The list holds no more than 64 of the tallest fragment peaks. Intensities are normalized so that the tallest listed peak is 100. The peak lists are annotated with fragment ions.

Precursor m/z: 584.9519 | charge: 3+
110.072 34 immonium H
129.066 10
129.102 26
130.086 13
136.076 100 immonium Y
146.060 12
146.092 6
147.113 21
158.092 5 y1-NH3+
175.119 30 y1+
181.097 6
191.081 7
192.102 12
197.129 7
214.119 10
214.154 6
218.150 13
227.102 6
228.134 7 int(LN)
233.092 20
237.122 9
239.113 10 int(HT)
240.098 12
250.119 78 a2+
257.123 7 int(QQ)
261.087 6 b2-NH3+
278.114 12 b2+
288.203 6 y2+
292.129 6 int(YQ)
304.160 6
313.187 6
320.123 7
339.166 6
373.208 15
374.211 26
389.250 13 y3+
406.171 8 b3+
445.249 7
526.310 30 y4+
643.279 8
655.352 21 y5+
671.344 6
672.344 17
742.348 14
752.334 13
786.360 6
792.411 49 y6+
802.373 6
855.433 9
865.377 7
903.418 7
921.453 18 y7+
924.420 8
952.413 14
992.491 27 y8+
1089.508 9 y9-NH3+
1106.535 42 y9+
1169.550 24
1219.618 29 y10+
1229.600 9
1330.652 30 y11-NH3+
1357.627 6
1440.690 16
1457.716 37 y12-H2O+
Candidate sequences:
* NYQQLNAEHEHTLR: 99%
Mass error: -0.0 ppm; Matched intensity: 59%; Cleavages seen: 12 of 13; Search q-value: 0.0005; Stretches of unproven order: N1-Y2

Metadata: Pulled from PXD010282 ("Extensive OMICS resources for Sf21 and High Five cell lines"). The study covers Spodoptera frugiperda and Trichoplusia ni. Experimental condition: strain: Sf21; material: cells; extract: tryptic peptides, high pH reversed-phase prefractionated; method: MaxQuant Andromeda peak list, HCD FTMS. The digest was prepared with trypsin. Note that fragments of known charge are reported as if singly charged.